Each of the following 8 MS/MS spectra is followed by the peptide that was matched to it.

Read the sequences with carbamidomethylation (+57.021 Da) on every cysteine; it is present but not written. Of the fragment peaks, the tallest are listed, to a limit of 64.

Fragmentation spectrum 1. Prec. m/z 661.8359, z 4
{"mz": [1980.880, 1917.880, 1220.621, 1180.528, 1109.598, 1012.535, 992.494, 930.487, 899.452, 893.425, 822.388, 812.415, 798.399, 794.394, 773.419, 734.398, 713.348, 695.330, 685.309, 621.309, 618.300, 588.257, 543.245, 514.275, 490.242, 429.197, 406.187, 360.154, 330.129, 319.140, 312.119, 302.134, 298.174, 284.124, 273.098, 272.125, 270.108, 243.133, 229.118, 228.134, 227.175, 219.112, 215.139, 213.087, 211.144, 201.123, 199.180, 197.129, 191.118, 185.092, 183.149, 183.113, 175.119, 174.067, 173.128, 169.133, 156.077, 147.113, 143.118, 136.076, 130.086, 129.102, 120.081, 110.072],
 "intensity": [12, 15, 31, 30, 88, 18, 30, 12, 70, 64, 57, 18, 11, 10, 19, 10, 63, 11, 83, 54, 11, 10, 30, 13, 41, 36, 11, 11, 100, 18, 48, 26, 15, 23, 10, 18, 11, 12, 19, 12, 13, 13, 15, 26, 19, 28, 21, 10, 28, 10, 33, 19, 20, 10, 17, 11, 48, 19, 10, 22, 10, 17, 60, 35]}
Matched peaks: y1 = 175.119, y3 = 406.187, y4 = 543.245, y4++ = 272.125, y6 = 713.348, y7 = 812.415, y8 = 899.452, y9 = 1012.535, y10 = 1109.598, b2 = 211.144, b7 = 794.394, b11 = 1180.528, y11-H2O = 1220.621, a2 = 183.149, a3 = 298.174, Imm-H = 110.072
Likeliest peptide: LPDHVTMEEGALLEPLSVGIHACR
Assignment confidence: 0.90
Other candidates: none
Precursor mass error: -0.2 ppm

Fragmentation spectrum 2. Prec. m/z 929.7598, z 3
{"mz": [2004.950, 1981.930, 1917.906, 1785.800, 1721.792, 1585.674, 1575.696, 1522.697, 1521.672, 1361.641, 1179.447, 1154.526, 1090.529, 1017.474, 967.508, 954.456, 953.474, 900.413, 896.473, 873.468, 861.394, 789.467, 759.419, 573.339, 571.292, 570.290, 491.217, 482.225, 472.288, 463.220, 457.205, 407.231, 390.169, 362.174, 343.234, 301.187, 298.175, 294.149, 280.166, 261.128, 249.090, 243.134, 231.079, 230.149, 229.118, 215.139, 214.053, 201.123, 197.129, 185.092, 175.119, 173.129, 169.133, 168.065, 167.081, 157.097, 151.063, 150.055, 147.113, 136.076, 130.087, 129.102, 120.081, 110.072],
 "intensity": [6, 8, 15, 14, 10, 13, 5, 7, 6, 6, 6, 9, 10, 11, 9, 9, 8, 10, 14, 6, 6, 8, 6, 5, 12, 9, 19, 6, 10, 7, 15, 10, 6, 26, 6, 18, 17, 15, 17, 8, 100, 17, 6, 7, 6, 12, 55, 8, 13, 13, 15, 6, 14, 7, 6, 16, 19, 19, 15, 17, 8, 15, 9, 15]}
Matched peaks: y1 = 147.113, y2 = 294.149, y3 = 407.231, y8 = 1017.474, y9 = 1154.526, y13 = 1585.674, y15 = 1785.800, y17 = 1981.930, b2 = 249.090, b3 = 362.174, b4 = 491.217, y1-H2O = 129.102, y1-NH3 = 130.087, y2-CH4SO = 230.149, y3-CH4SO = 343.234, y8-CH4SO = 953.474, y9-CH4SO = 1090.529, y12-CH4SO = 1361.641, y13-CH4SO = 1521.672, y15-CH4SO = 1721.792, y17-CH4SO = 1917.906, y18-CH4SO = 2004.950, b2-CH4SO = 185.092, b2-H2O = 231.079, b3-CH4SO = 298.175, a4 = 463.220, int(M[Oxidation]IE) = 390.169, Imm-H = 110.072, Imm-F = 120.081, Imm-Y = 136.076
Likeliest peptide: TM[Oxidation]IEIDSPVTVCGDVHGQFYDLM[Oxidation]K
Assignment confidence: 0.90
Other candidates: none
Precursor mass error: -0.9 ppm

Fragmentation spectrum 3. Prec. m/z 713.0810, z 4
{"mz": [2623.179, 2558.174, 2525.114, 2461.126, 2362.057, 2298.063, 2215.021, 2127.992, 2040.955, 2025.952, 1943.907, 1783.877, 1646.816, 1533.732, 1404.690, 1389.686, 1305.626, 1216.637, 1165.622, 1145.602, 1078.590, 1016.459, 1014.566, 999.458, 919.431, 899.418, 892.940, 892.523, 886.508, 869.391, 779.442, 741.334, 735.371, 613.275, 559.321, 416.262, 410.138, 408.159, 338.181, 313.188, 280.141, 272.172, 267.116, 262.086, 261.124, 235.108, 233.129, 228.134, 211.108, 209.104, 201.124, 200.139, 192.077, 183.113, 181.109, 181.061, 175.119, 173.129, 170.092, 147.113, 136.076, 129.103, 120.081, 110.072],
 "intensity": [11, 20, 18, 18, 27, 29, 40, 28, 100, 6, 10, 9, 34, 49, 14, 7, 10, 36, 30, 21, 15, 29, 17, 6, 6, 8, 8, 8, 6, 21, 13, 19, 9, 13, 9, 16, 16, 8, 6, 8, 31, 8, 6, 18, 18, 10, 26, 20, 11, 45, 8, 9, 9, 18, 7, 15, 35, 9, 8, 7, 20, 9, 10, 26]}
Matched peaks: y1 = 175.119, y4 = 416.262, y11 = 1305.626, y12 = 1404.690, y13 = 1533.732, y14 = 1646.816, y15 = 1783.877, y16 = 1943.907, y17 = 2040.955, y18 = 2127.992, y19 = 2215.021, y20 = 2362.057, y21 = 2525.114, b2 = 228.134, y20-CH4SO = 2298.063, y21-CH4SO = 2461.126, y22-CH4SO = 2558.174, b2-NH3 = 211.108, a2 = 200.139, int(LS-CO) = 173.129, int(LS-H2O) = 183.113, int(LS) = 201.124, int(PY-CO) = 233.129, int(PY) = 261.124, int(PYM[Oxidation]) = 408.159, Imm-H = 110.072, Imm-Y = 136.076
Likeliest peptide: INPYM[Oxidation]SSPCHIEVCLSEREDAVAR
Assignment confidence: 0.99
Other candidates: none
Precursor mass error: +0.2 ppm

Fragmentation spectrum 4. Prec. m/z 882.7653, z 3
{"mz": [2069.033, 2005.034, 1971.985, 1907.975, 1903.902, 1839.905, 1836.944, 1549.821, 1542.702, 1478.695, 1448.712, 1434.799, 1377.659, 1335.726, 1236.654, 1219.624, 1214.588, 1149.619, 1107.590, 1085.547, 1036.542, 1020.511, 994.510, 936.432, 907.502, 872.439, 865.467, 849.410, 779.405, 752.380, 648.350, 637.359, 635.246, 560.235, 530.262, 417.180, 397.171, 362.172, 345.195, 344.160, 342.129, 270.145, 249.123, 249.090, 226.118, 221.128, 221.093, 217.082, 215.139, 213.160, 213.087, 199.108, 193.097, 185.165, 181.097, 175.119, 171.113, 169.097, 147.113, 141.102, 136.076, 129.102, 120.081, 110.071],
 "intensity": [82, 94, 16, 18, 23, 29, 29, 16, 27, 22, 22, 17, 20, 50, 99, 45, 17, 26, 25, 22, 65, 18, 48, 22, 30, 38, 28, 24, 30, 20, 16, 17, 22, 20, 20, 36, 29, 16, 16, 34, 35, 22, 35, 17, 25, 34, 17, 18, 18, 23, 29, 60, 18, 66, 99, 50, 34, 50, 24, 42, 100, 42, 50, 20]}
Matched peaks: y1 = 175.119, y6 = 779.405, y7 = 907.502, y8 = 1036.542, y9 = 1149.619, y10 = 1236.654, y11 = 1335.726, y12 = 1434.799, y13 = 1549.821, y17 = 1971.985, y18 = 2069.033, b2 = 217.082, y10-NH3 = 1219.624, y16-CH4SO = 1836.944, y17-CH4SO = 1907.975, y18-CH4SO = 2005.034, b4-H2O = 397.171, b5-H2O = 560.235, int(PAG) = 226.118, int(PTY-H2O) = 344.160, int(PTY) = 362.172, int(PTYPA) = 530.262, int(PAGFM[Oxidation]D) = 635.246, Imm-F = 120.081, Imm-Y = 136.076
Likeliest peptide: TDPTYPAGFM[Oxidation]DVVSIEKTNELFR
Assignment confidence: 0.99
Other candidates: none
Precursor mass error: +2.2 ppm

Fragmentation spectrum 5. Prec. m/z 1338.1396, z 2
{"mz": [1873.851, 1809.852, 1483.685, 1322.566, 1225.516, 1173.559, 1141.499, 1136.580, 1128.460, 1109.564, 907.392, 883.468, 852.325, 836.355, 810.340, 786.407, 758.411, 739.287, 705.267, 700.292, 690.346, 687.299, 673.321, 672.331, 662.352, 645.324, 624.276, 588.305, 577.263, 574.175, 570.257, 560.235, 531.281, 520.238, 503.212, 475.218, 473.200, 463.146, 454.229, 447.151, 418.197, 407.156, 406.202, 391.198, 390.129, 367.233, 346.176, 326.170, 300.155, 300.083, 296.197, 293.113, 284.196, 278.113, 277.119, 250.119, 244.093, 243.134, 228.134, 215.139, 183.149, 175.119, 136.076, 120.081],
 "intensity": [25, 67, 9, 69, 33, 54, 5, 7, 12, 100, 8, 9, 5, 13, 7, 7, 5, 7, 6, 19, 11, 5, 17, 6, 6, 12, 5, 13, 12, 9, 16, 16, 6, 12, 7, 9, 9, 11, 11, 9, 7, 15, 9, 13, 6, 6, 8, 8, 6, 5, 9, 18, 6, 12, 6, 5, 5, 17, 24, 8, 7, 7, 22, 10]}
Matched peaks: y1 = 175.119, y9 = 1173.559, b2 = 228.134, b3 = 391.198, b4 = 520.238, b6 = 690.346, y9-CH4SO = 1109.564, y12-CH4SO = 1483.685, b4-NH3 = 503.212, b6-H2O = 672.331, b6-NH3 = 673.321, b7-NH3 = 786.407, b8-NH3 = 883.468, a6 = 662.352, int(LGI) = 284.196, int(ELG) = 300.155, int(PLD) = 326.170, int(NYE) = 407.156, int(PLDQ) = 454.229, int(PELFT) = 588.305, int(PLDQMD) = 700.292, Imm-F = 120.081, Imm-Y = 136.076
Likeliest peptide: LNYELGIPLDQMDPELFTYM[Oxidation]TR
Assignment confidence: 0.90
Other candidates: none
Precursor mass error: -0.5 ppm

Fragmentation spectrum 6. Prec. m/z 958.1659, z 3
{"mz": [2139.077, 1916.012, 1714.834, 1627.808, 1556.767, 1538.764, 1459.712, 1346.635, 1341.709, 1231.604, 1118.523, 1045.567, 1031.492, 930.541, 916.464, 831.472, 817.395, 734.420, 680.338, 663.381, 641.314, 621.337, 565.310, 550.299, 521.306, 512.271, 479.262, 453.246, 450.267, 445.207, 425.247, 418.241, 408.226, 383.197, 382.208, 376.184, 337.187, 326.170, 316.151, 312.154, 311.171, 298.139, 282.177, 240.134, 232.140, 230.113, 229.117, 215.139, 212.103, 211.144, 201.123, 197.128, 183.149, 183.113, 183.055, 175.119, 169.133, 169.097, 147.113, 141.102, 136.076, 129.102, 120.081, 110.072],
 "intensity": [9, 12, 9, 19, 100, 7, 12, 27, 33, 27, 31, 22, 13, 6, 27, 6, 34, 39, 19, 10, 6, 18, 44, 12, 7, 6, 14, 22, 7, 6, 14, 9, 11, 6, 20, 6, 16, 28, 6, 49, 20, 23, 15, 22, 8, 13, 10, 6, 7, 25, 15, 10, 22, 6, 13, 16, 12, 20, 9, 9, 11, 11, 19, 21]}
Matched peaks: y1 = 175.119, y2 = 232.140, y4 = 418.241, y5 = 565.310, y6 = 680.338, y7 = 817.395, y8 = 916.464, y9 = 1031.492, y10 = 1118.523, y11 = 1231.604, y12 = 1346.635, y13 = 1459.712, y14 = 1556.767, y15 = 1627.808, y16 = 1714.834, y20 = 2139.077, b2 = 211.144, b5 = 450.267, b6 = 521.306, b8 = 663.381, b9 = 734.420, b10 = 831.472, b11 = 930.541, b12 = 1045.567, y14-H2O = 1538.764, a2 = 183.149, int(PA-CO) = 141.102, int(PA) = 169.097, int(PV-CO) = 169.133, int(LS-H2O) = 183.113, int(PV) = 197.128, int(LS) = 201.123, int(DL) = 229.117, int(APA) = 240.134, int(DLS-H2O) = 298.139, int(APAA) = 311.171, int(PVD) = 312.154, int(DLS) = 316.151, int(PLD) = 326.170, int(PAPA) = 337.187, int(PAAAA) = 382.208, int(PAPAA) = 408.226, int(PAAAAA) = 453.246, int(PAPAAA) = 479.262, int(PVDLS) = 512.271, int(PLDLSD) = 641.314, Imm-H = 110.072, Imm-F = 120.081
Likeliest peptide: LPAPAAAAAPVDLSAPLDLSDVHDFSVGR
Assignment confidence: 0.99
Other candidates: none
Precursor mass error: -0.3 ppm

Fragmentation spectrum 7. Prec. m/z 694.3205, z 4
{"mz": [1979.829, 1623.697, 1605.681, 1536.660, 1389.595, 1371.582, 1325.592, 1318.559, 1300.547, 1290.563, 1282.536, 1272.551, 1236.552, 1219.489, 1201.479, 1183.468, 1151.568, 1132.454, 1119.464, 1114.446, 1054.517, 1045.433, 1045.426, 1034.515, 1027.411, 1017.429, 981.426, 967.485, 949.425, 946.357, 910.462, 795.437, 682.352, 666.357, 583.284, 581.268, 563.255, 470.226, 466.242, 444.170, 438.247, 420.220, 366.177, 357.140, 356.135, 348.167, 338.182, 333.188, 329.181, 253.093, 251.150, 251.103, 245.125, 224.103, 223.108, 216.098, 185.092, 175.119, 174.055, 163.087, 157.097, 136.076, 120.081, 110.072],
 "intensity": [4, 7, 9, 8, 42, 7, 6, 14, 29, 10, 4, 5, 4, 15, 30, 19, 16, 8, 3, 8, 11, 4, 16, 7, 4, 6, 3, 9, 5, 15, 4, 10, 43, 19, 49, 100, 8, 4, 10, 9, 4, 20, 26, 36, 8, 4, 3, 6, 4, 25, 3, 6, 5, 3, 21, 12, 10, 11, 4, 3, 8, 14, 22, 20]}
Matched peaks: y1 = 175.119, y3 = 333.188, y4 = 420.220, y5 = 583.284, y6 = 682.352, y7 = 795.437, y8 = 910.462, y9 = 967.485, y10 = 1054.517, y11 = 1151.568, b8 = 946.357, b9 = 1045.426, b10 = 1132.454, b11 = 1219.489, b12 = 1318.559, b13 = 1389.595, b14 = 1536.660, b15 = 1623.697, b19 = 1979.829, y2-NH3 = 245.125, b2-CH4SO = 185.092, b9-CH4SO = 981.426, b9-H2O = 1027.411, b10-H2O = 1114.446, b11-H2O = 1201.479, b12-H2O = 1300.547, b13-CH4SO = 1325.592, b13-H2O = 1371.582, b15-H2O = 1605.681, a9 = 1017.429, a12 = 1290.563, int(YS-CO) = 223.108, int(YS) = 251.103, int(HD) = 253.093, int(PSGD) = 357.140, int(PSGDI) = 470.226, Imm-H = 110.072, Imm-F = 120.081, Imm-Y = 136.076
Likeliest peptide: TM[Oxidation]HGHDHNVSSVAFSPSGDIVYSASR
Assignment confidence: 0.99
Other candidates: none
Precursor mass error: +0.5 ppm

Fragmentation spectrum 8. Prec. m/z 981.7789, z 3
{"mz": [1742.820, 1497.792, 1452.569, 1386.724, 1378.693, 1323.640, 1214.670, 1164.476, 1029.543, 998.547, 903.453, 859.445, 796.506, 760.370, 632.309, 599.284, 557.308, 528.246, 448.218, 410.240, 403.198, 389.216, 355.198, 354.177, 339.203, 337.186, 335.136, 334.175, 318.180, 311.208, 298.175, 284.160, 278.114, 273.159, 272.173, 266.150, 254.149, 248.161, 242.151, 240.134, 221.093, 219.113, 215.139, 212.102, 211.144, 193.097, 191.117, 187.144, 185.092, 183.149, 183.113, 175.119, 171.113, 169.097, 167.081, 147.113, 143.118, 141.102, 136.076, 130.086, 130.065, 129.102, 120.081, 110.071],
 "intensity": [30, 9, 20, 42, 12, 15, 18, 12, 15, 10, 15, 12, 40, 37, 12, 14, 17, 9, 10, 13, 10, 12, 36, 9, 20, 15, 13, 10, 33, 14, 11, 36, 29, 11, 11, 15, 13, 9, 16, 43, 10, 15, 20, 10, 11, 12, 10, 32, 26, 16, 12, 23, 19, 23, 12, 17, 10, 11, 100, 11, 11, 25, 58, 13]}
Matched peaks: y1 = 175.119, y6 = 632.309, y8 = 760.370, y9 = 859.445, y11 = 1029.543, y14 = 1378.693, b13 = 1452.569, int(VAY) = 334.175, int(VAYN) = 448.218, Imm-H = 110.071, Imm-F = 120.081, Imm-Y = 136.076
Likeliest peptide: YSHDSDNDVAYNAIFAMGLVGAGTNNAR
Assignment confidence: 0.90
Other candidates: none
Precursor mass error: -3.6 ppm

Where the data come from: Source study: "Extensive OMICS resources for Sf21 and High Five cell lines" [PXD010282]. Organisms in this study: Spodoptera frugiperda and Trichoplusia ni. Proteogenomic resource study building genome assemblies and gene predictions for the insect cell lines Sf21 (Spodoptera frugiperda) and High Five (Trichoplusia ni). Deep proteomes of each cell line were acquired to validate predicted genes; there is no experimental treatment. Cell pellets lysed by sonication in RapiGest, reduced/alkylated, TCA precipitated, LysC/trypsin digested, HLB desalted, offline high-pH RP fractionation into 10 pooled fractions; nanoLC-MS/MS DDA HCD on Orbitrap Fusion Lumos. The proteins were cleaved with trypsin. Multiply charged fragments may be listed at their singly charged m/z, since the data were charge-deconvoluted.